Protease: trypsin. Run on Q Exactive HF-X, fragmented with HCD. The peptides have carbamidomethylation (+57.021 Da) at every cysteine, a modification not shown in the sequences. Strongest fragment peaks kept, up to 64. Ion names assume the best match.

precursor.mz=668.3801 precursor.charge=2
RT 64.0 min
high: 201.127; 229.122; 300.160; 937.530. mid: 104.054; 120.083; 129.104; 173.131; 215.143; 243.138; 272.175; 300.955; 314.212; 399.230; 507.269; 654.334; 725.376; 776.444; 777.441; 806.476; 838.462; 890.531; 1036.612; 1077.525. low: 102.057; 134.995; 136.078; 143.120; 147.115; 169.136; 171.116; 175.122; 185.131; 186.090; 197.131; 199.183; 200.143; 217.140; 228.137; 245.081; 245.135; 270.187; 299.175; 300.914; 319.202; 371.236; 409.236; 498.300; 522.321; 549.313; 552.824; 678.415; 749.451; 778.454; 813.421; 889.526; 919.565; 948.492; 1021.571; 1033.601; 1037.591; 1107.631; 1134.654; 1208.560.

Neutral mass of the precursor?
1334.746 Da, i.e. (m/z − 1.00728) × 2.

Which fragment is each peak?
147.115: y1, 319.202: y3, 507.269: y5, 654.334: y6, 725.376: y7, 838.462: y8, 937.530: y9, 1107.631: y11, 229.122: b2, 300.160: b3, 399.230: b4, 498.300: b5, 129.104: y1-H2O, 200.143: y2-H2O, 201.127: a2, 371.236: a4, 143.120: int. AV-CO, 171.116: int. AV, 185.131: int. LA, 270.187: int. AVV, 104.054: imm M, 120.083: imm F

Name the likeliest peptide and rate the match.
DLAVVLAFGMTAK (confidence 0.99)
Likely also present: SILMLGGIGTMLK, charge 2, m/z 667.39; its peaks: 314.212: b3, 549.313: y5, 776.444: y8, 889.526: y9